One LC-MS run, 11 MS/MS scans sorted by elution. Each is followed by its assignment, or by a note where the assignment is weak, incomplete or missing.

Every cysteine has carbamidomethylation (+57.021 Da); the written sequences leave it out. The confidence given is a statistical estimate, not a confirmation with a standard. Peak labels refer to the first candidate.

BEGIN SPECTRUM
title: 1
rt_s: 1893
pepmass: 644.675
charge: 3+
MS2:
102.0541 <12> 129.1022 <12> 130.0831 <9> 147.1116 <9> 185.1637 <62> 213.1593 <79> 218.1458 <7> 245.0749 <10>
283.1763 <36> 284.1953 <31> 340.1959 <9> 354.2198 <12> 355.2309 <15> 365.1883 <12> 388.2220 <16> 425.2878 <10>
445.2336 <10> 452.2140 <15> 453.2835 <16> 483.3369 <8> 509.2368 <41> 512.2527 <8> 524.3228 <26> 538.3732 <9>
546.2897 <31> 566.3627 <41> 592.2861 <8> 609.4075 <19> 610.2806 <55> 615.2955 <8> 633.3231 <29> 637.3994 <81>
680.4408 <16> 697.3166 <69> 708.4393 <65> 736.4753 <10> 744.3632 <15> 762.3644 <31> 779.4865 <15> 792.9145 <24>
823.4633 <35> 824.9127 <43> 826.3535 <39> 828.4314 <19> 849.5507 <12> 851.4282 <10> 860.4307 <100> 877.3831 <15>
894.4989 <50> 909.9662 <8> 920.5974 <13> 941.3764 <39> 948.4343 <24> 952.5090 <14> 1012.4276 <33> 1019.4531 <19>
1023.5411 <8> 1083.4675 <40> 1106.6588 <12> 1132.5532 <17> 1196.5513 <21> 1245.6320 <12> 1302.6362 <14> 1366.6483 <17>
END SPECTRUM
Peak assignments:
E immonium: 102.0541
y1-H2O: 129.1022
y1: 147.1116
a2: 185.1637
b2: 213.1593
y2: 218.1458
int DE: 245.0749
int PGK: 283.1763
b3: 284.1953
int PGKG: 340.1959
int GILA: 355.2309
y3: 365.1883
b9^2+: 425.2878
y4: 452.2140
int PGKGI: 453.2835
y5: 509.2368
a6: 538.3732
y6-CH4SO: 546.2897
b6: 566.3627
y6-H2O: 592.2861
y6: 610.2806
y7-CH4SO: 633.3231
y7: 697.3166
b8: 736.4753
y8-CH4SO: 762.3644
y17-CH4SO^2+: 792.9145
y17^2+: 824.9127
y8: 826.3535
y18-CH4SO^2+: 828.4314
b9: 849.5507
y18-H2O^2+: 851.4282
y18^2+: 860.4307
y9-CH4SO: 877.3831
y19^2+: 909.9662
b10: 920.5974
y9: 941.3764
y10: 1012.4276
y11: 1083.4675
b12: 1106.6588
y12: 1196.5513
y13-CH4SO: 1245.6320
y14: 1366.6483
Likeliest peptide: IVAPGKGILAADESTGSM(ox)AK, 0.99
PTMs: oxidation on M18; Calculated mass: 1931.0034 Da; Matched intensity: 70%; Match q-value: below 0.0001; Order not shown by the fragments: P4-K6, G7-I8

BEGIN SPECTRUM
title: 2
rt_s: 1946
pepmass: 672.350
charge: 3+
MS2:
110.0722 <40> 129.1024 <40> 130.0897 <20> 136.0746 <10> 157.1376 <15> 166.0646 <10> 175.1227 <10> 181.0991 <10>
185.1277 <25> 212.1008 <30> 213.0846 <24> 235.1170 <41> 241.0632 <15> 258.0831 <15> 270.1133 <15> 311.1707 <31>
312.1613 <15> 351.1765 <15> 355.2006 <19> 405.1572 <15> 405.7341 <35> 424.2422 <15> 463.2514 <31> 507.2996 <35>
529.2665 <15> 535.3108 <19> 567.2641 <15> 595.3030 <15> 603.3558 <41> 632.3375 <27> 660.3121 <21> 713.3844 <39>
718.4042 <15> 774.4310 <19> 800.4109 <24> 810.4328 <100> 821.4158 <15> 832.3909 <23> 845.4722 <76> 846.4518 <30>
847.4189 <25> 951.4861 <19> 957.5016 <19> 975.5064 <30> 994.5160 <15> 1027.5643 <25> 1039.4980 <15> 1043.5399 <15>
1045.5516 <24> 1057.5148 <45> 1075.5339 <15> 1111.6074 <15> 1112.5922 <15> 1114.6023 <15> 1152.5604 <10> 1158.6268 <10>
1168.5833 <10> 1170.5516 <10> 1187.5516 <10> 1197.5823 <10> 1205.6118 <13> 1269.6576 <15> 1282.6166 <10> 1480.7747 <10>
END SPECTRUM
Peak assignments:
H immonium: 110.0722
y1-H2O: 129.1024
b2: 185.1277
int PNV: 311.1707
int VNH: 351.1765
y8^2+: 405.7341
y5: 463.2514
y10^2+: 529.2665
y7: 713.3844
y15-H2O^2+: 800.4109
y8: 810.4328
b8: 845.4722
b10-H2O: 1027.5643
y10-H2O: 1039.4980
y10: 1057.5148
y11-H2O: 1152.5604
b11: 1205.6118
y12: 1269.6576
y14: 1480.7747
Likeliest peptide: ALVNHPNVISCPHLGASTK, 0.90
PTMs: only the fixed ones; Calculated mass: 2014.0418 Da; Matched intensity: 43%; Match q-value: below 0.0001; Order not shown by the fragments: A1-L2, V3-H5, P6-N7, S10-C11, H13-L14, G15-K19

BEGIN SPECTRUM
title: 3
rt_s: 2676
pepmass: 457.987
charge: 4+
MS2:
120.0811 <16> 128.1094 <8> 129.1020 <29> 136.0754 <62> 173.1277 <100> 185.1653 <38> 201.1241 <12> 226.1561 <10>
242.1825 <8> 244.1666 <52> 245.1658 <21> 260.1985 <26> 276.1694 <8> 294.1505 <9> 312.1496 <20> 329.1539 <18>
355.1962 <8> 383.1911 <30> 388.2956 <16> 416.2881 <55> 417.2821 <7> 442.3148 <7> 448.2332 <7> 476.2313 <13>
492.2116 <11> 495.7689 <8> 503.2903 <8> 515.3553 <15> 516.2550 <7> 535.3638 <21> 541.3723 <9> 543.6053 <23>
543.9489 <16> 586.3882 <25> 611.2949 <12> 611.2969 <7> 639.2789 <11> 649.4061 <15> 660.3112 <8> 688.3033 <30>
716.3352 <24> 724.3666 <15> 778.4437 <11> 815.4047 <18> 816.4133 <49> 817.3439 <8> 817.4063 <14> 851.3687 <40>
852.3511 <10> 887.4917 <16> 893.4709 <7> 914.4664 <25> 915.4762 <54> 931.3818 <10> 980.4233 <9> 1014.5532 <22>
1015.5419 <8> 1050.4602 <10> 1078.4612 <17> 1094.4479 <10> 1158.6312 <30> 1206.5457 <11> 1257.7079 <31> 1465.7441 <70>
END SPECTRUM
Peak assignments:
F immonium: 120.0811
y1-H2O: 129.1020
Y immonium: 136.0754
a2: 173.1277
b2: 201.1241
y2: 260.1985
y3: 388.2956
y8^2+: 495.7689
int DRFP: 516.2550
y4: 535.3638
y13^3+: 543.6053
b11-NH3^2+: 639.2789
y5: 649.4061
y12-H2O^2+: 724.3666
y6: 778.4437
y7: 893.4709
y12: 1465.7441
Likeliest peptide: SIYGDRFPDENFKLK, 0.99
PTMs: none; Calculated mass: 1827.9155 Da; Matched intensity: 34%; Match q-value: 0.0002; Order not shown by the fragments: S1-I2, G4-F7, L14-K15

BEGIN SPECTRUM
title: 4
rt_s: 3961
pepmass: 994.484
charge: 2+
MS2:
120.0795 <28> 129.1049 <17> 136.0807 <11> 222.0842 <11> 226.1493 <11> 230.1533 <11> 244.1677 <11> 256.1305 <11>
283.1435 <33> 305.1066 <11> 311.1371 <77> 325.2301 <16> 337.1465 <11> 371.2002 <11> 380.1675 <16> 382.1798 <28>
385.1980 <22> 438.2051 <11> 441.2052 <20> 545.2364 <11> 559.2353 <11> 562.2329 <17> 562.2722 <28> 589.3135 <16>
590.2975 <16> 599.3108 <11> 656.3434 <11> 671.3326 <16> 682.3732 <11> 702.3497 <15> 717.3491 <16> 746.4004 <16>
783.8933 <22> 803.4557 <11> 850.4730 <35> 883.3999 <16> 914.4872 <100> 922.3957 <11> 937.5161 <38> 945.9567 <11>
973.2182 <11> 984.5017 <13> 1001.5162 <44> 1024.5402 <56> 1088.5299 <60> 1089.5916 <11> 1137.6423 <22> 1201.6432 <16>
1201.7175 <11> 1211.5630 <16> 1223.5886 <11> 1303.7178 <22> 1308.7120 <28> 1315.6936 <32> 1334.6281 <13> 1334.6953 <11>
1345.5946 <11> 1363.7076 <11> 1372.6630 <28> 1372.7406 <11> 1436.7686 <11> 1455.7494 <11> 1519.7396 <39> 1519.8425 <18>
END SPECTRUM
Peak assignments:
F immonium: 120.0795
y1-H2O: 129.1049
y2: 244.1677
int SPA: 256.1305
a2: 283.1435
b2: 311.1371
b3: 382.1798
y5-NH3: 545.2364
y5: 562.2722
y7: 746.4004
b8-NH3: 883.3999
y9: 914.4872
y10-CH4SO: 937.5161
y10-NH3: 984.5017
y10: 1001.5162
y11: 1088.5299
y12-CH4SO: 1137.6423
y12: 1201.6432
y13: 1315.6936
y14: 1372.6630
y15: 1519.7396
Likeliest peptide: YFASFGNLSSPAAIM(ox)GNPK, 0.99
PTMs: oxidation on M15; Calculated mass: 1986.9509 Da; Matched intensity: 50%; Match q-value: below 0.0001; Order not shown by the fragments: Y1-F2, P11-A12, A13-I14, M15-N17, P18-K19

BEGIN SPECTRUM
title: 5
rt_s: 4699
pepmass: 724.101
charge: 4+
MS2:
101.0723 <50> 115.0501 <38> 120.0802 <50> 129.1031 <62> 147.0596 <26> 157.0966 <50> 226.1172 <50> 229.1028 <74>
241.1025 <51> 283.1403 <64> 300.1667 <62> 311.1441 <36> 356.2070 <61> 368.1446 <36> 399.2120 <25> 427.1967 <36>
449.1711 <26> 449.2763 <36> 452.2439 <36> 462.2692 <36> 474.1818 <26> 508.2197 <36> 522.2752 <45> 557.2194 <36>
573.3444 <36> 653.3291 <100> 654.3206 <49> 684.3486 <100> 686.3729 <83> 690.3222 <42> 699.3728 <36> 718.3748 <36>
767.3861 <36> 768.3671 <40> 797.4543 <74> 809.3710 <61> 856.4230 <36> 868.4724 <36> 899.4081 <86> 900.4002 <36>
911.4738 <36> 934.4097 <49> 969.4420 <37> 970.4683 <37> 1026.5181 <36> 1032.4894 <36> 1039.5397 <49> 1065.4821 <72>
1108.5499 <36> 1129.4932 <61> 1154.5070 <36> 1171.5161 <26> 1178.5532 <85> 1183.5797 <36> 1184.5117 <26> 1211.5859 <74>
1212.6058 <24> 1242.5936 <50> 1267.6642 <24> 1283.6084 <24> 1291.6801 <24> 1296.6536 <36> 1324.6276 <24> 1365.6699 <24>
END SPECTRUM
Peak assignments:
Q immonium: 101.0723
b2: 115.0501
y1-H2O: 129.1031
b4-NH3: 311.1441
y4: 449.2763
y6: 653.3291
y7: 768.3671
y8: 899.4081
y18-NH3^2+: 1032.4894
y10: 1129.4932
b14: 1183.5797
y11: 1242.5936
y25^2+: 1283.6084
b15: 1296.6536
y26-NH3^2+: 1324.6276
Likeliest peptide: GGNVGDGGGAADRVINQILTEMDGM(ox)SSKK, 0.90
PTMs: oxidation on M25; Calculated mass: 2892.3706 Da; Matched intensity: 25%; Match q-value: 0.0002; Order not shown by the fragments: N3-V4, G5-V14, N16-I18, T20-E21, G24-M25, S26-K29

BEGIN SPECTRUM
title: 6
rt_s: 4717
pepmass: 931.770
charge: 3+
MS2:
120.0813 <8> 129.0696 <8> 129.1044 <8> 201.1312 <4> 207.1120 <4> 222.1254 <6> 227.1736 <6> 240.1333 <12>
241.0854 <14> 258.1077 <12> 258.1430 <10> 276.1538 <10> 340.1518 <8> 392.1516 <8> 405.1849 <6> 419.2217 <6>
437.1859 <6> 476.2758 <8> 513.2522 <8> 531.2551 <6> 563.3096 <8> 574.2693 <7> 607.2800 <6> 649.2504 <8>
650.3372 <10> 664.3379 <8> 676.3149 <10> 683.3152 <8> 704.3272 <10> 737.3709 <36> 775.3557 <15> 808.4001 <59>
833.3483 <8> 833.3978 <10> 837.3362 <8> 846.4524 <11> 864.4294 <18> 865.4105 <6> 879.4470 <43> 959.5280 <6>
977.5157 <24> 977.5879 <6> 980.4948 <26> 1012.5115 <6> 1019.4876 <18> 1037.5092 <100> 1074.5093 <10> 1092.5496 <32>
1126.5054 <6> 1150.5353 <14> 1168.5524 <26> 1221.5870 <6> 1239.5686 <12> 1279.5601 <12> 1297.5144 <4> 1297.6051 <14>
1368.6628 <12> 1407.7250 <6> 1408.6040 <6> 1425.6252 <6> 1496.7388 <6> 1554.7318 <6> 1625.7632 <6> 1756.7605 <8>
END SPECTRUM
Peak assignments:
F immonium: 120.0813
y1-H2O: 129.1044
b2-H2O: 240.1333
int EQ: 258.1077
b2: 258.1430
y2: 276.1538
int LCY: 437.1859
y4: 476.2758
b4-H2O: 513.2522
b4: 531.2551
y5: 563.3096
y6: 650.3372
b5-H2O: 676.3149
y14-H2O^2+: 704.3272
y7: 737.3709
y8: 808.4001
b7: 864.4294
y9: 879.4470
b8: 977.5157
y10: 980.4948
y11-H2O: 1019.4876
y11: 1037.5092
b9-H2O: 1074.5093
b9: 1092.5496
y12-H2O: 1150.5353
y12: 1168.5524
b10-H2O: 1221.5870
y13-H2O: 1279.5601
y13: 1297.6051
b11: 1368.6628
y14-NH3: 1408.6040
y14: 1425.6252
b12: 1496.7388
b13: 1625.7632
b14: 1756.7605
Likeliest peptide: EKLCYVALDFEQEMGTAASSSSLEK, 0.99
PTMs: only the fixed ones; Calculated mass: 2792.2885 Da; Matched intensity: 74%; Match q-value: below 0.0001; Order not shown by the fragments: E1-K2, L3-C4, Y5-A7, F10-E11, S22-L23, E24-K25

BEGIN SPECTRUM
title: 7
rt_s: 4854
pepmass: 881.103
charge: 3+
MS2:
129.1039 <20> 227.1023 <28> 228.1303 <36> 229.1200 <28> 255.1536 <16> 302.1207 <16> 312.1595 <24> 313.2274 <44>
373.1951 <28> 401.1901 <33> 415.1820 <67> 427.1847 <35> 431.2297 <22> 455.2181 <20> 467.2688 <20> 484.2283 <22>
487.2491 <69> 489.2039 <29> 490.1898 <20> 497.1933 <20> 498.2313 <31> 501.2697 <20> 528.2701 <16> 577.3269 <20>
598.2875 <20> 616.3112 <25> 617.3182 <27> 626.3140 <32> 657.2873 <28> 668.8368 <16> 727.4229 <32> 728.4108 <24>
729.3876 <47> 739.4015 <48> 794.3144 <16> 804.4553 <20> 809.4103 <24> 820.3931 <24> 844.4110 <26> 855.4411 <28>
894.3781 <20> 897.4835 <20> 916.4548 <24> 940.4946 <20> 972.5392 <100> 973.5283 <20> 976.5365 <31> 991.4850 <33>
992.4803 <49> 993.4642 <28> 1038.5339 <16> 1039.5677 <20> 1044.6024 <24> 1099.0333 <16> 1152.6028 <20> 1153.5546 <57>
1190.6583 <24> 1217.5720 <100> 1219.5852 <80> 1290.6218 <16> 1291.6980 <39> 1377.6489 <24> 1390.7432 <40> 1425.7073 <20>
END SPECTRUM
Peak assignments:
y1-H2O: 129.1039
b4: 415.1820
int PDVD: 427.1847
y5: 487.2491
b5: 528.2701
y6-H2O: 598.2875
b13-NH3^2+: 668.8368
y7: 729.3876
y8: 844.4110
y9: 991.4850
y19^2+: 993.4642
b10: 1038.5339
b11: 1153.5546
y11: 1217.5720
b23^2+: 1219.5852
Likeliest peptide: ADIDIKAPDVDISAPEFDIEGPEGK, 0.90
PTMs: none; Calculated mass: 2640.2807 Da; Matched intensity: 32%; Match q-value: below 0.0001; Order not shown by the fragments: A1-D4, A7-V10, I12-A14, P15-E16, I19-E20, G21-E23, G24-K25

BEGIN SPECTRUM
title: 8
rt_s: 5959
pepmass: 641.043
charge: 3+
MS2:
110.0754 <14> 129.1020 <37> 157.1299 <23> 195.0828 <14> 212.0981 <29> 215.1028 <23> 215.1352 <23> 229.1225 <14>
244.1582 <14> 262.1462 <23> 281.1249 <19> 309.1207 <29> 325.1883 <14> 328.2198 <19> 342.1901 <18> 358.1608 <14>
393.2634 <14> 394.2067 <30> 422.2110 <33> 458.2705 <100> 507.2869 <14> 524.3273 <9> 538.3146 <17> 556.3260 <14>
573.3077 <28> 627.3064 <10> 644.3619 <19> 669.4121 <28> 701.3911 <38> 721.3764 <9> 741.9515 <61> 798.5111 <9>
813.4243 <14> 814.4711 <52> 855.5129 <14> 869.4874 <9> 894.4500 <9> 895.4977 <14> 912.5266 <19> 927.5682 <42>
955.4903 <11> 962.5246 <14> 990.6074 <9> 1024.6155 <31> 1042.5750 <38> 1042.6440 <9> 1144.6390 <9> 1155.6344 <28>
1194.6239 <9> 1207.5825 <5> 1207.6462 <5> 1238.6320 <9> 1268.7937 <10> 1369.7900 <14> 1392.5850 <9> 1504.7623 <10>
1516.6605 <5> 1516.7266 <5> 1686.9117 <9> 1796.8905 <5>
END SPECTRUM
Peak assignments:
y2: 262.1462
b4-NH3: 309.1207
int PNI: 325.1883
int IIT: 328.2198
y6-H2O^2+: 342.1901
b5-NH3: 422.2110
y4: 458.2705
y5: 573.3077
y6: 701.3911
y13^2+: 741.9515
y7: 814.4711
y15^2+: 855.5129
y8: 927.5682
y9: 1042.5750
y12: 1369.7900
Likeliest peptide: GGPNIITLLDIIKDPVSR, 0.99
PTMs: none; Calculated mass: 1920.1044 Da; Matched intensity: 44%; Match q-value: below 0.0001; Order not shown by the fragments: G1-P3, N4-I5, T7-L9, P15-V16, S17-R18

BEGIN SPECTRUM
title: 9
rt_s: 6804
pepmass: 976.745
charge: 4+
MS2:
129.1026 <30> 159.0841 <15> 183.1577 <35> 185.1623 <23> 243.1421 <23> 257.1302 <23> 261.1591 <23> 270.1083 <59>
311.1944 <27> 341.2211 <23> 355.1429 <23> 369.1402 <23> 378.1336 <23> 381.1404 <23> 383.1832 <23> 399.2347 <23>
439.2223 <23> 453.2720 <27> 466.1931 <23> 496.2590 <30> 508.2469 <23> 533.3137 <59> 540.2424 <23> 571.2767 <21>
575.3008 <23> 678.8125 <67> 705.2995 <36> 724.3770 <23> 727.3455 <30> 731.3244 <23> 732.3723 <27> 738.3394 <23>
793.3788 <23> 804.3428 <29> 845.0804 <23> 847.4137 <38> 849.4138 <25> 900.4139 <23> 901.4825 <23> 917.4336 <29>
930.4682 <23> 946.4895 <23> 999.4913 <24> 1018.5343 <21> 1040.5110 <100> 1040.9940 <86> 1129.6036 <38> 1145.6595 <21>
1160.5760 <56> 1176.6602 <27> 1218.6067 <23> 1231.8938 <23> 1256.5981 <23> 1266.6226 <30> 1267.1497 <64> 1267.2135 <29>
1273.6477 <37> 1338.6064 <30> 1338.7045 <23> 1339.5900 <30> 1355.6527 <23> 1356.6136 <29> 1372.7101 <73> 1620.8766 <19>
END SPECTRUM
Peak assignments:
int PGD: 270.1083
int PLLE: 453.2720
y4: 533.3137
y12^2+: 678.8125
y6-NH3: 732.3723
b8: 804.3428
y15^2+: 849.4138
b9-NH3: 900.4139
b9: 917.4336
y19^2+: 1040.5110
b11: 1160.5760
b12-NH3: 1256.5981
y23^2+: 1266.6226
b12: 1273.6477
y12-H2O: 1338.6064
y12-NH3: 1339.5900
y12: 1356.6136
b13: 1372.7101
Likeliest peptide: AGQAVDDFIDKLVPLLEPGDIIIDGGNSEYTDTTRR, 0.90
PTMs: none; Calculated mass: 3902.9538 Da; Matched intensity: 38%; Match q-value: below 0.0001; Order not shown by the fragments: A1-F8, D10-K11, P14-E17, P18-I21, I22-D24, G25-D32, T33-R36

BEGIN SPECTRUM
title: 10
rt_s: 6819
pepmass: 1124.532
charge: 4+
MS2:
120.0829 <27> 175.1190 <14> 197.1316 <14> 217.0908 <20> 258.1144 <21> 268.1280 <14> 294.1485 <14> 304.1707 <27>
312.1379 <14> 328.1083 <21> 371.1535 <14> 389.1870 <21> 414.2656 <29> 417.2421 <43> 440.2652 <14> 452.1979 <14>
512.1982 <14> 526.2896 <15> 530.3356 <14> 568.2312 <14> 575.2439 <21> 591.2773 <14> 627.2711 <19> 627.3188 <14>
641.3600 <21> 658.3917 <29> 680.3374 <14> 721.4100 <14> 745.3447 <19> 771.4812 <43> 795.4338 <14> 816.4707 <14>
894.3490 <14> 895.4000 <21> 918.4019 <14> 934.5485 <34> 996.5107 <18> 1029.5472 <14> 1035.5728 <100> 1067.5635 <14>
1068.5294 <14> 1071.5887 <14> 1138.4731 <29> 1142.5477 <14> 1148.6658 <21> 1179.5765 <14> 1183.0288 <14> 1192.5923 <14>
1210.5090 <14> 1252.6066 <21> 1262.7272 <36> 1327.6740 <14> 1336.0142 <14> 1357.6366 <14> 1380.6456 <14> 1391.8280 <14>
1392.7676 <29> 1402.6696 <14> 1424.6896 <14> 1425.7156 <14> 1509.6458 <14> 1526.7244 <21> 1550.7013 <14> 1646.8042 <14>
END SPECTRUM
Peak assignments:
F immonium: 120.0829
y1: 175.1190
y3: 417.2421
y4: 530.3356
y5-NH3: 641.3600
y5: 658.3917
y6: 771.4812
b16-H2O^2+: 918.4019
y7: 934.5485
y8: 1035.5728
y9: 1148.6658
b10-NH3: 1210.5090
y10: 1262.7272
b13-NH3: 1509.6458
Likeliest peptide: GYFDEEMNKILADPDDDTKGFFDPNTQENLTYLQLLER, 0.60

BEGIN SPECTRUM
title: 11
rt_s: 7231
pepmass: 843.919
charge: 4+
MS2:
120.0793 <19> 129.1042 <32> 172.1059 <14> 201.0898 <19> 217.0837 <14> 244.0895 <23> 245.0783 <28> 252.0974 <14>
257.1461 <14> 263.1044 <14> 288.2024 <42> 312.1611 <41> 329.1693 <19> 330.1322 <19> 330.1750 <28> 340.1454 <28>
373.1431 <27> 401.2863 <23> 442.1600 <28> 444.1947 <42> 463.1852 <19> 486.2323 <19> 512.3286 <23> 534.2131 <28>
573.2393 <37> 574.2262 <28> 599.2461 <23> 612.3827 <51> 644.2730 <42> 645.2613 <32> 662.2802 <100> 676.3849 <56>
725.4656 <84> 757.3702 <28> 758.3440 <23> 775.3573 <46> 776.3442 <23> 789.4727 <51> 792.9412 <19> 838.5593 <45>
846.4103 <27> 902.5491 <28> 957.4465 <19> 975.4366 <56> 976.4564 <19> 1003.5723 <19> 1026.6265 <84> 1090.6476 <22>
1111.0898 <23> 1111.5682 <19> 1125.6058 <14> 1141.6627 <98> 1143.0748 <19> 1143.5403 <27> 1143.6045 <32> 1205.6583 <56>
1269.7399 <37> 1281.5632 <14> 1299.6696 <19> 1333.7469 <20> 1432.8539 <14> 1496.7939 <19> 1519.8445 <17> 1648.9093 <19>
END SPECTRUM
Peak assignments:
F immonium: 120.0793
a2: 172.1059
int DT: 217.0837
int DE: 245.0783
int FD: 263.1044
y2: 288.2024
y5-NH3^2+: 330.1750
y3: 401.2863
b4-H2O: 444.1947
int AFDE: 463.1852
y4-NH3: 512.3286
b5-H2O: 573.2393
y5-CH4SO: 612.3827
b6-H2O: 644.2730
b6-NH3: 645.2613
b6: 662.2802
y5: 676.3849
y6-CH4SO: 725.4656
b7-NH3: 758.3440
b7: 775.3573
y6: 789.4727
b8: 846.4103
y7: 902.5491
b9-H2O: 957.4465
b9: 975.4366
y9-CH4SO: 1026.6265
y9: 1090.6476
y10-CH4SO: 1141.6627
y19^2+: 1143.0748
y10: 1205.6583
y22^2+: 1299.6696
y11: 1333.7469
y12: 1496.7939
y13-CH4SO: 1519.8445
Likeliest peptide: QAFDEAIAELDTLNEESYKDSTLIM(ox)QLLR, 0.99
PTMs: oxidation on M25; Calculated mass: 3371.6443 Da; Matched intensity: 64%; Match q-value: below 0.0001; Order not shown by the fragments: Q1-A6, D11-S17, S21-T22, M25-Q26, L28-R29

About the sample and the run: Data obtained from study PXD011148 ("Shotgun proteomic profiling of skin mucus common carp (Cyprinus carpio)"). The sample derives from Cyprinus carpio. Proteins were cut into peptides with trypsin. The mass spectrometer was TripleTOF 5600.